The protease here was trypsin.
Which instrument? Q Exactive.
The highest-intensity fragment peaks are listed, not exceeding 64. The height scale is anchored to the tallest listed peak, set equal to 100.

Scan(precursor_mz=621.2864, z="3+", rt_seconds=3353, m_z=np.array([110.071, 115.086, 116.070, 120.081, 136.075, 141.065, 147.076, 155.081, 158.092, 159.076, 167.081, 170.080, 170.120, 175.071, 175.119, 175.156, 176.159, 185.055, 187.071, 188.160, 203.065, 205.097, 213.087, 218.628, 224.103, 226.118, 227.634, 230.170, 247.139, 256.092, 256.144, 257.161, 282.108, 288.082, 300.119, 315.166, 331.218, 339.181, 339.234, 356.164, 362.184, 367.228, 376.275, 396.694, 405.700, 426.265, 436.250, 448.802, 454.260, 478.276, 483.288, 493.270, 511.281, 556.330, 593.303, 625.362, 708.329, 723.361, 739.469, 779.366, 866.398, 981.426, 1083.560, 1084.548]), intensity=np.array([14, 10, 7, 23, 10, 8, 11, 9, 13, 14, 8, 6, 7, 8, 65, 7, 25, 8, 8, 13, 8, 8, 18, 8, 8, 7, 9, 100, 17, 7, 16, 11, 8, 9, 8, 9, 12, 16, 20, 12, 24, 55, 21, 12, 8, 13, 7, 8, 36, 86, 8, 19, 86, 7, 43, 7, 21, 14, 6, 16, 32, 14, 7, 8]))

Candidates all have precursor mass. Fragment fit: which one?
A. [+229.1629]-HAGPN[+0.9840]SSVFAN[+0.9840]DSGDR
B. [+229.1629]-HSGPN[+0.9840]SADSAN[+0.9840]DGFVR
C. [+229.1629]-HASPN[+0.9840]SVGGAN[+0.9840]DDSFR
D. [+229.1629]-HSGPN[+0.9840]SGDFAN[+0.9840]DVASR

Answer: B
Matched b and y ions stand at 3 for A, 15 for B, 2 for C and 9 for D.

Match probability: 0.98
Peak assignments:
- 230.170: whole tag
- 478.276: y4
- 511.281: b3
- 175.119: y1
- 367.228: b1
- 593.303: y5
- 454.260: b2
- 866.398: y8
- 362.184: b5++
- 120.081: F immonium
- 708.329: y6
- 339.234: a1
- 493.270: b3-H2O
- 213.087: int PN[+0.9840]
- 247.139: b3-H2O++
- 256.144: b3++
- 779.366: y7
- 110.071: H immonium
- 981.426: y9
- 723.361: b5
- 159.076: int SA
- 158.092: y1-NH3
- 426.265: a2
- 396.694: b6-H2O++
- 257.161: y2-NH3
- 155.081: int GP
- 227.634: b2++
- 288.082: int N[+0.9840]DG
- 141.065: int SA-H2O
- 203.065: int N[+0.9840]S
- 185.055: int N[+0.9840]S-H2O
- 282.108: int PN[+0.9840]S-H2O
- 483.288: a3
- 218.628: b2-H2O++
- 405.700: b6++
- 205.097: int GF
- 175.071: int N[+0.9840]S-CO
- 300.119: int PN[+0.9840]S
- 187.071: int AD
- 436.250: b2-H2O